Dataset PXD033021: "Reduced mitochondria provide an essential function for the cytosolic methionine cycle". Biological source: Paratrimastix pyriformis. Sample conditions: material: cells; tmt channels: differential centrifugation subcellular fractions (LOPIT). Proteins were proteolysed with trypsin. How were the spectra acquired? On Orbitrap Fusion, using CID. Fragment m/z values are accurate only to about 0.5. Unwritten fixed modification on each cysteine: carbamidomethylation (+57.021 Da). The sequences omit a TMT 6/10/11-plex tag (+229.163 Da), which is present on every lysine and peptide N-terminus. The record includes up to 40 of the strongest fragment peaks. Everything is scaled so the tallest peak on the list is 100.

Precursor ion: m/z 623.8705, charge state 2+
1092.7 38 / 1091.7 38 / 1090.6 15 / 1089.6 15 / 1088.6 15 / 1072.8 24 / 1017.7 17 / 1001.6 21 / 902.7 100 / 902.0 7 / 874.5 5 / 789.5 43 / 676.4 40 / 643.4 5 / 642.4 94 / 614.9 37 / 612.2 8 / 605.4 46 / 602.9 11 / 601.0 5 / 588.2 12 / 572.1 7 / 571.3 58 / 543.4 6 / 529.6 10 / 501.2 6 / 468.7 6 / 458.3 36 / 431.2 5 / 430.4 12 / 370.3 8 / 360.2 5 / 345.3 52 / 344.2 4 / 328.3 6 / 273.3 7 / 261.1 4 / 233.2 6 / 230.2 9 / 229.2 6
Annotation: 229.2 y2-NH3 | 328.3 y3-NH3 | 345.3 y3 or b1 | 430.4 a2 | 458.3 b2 | 543.4 a3 | 571.3 b3 | 572.1 b3 iso1 | 605.4 y5 | 614.9 precursor-H2O²⁺ | 642.4 b4 | 643.4 b4 iso1 | 676.4 y6 | 789.5 y7 | 874.5 a6 | 902.7 y8 | 1001.6 b7 | 1072.8 b8
Sequence: DLLAPYVAR (almost certain, 99%)
Modifications: only the fixed ones | Molecular formula: C55[13C]4H96N13[15N]O15 | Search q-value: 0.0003 | Organism: Paratrimastix pyriformis